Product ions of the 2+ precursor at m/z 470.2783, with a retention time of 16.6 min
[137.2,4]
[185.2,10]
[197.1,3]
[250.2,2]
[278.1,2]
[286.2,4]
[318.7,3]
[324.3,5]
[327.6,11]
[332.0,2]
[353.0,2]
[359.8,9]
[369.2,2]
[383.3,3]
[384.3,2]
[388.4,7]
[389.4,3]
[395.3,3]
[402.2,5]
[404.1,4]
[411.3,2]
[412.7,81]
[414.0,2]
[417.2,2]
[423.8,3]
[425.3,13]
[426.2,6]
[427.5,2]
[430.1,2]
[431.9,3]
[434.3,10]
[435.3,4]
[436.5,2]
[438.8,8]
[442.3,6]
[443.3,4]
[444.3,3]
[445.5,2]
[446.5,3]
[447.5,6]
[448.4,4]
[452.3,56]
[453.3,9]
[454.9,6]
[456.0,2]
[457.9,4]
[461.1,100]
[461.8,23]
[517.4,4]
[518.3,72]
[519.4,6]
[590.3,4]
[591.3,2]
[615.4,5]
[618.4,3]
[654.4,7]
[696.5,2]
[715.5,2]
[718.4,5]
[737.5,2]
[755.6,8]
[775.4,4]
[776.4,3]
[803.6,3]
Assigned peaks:
- 461.1: prec-18^2+
- 412.7: y7^2+
- 518.3: y4
- 327.6: y5^2+
- 185.2: y1
- 755.6: b7
- 519.4: b5
- 286.2: b3
- 618.4: b6
- 737.5: b7-18
Matches:
1. DGLK(+8)PVHR(+10) (prob. 0.99)
Formula: C28[13C]12H68N8[15N]6O11 | Monoisotopic mass: 938.5417 Da | Precursor mass error: +0.4 ppm | Intensity explained: 50% | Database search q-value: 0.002 | Precursor neutral mass: 938.542 Da | Order taken from the database: G2-L3

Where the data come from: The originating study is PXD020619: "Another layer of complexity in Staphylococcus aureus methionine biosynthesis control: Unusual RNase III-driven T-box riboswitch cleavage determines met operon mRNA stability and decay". Sample: Staphylococcus aureus subsp. aureus str. Newman. For digestion, trypsin was used. Frag. method: CID. Fragment masses are of low resolution, good to about 0.5 m/z.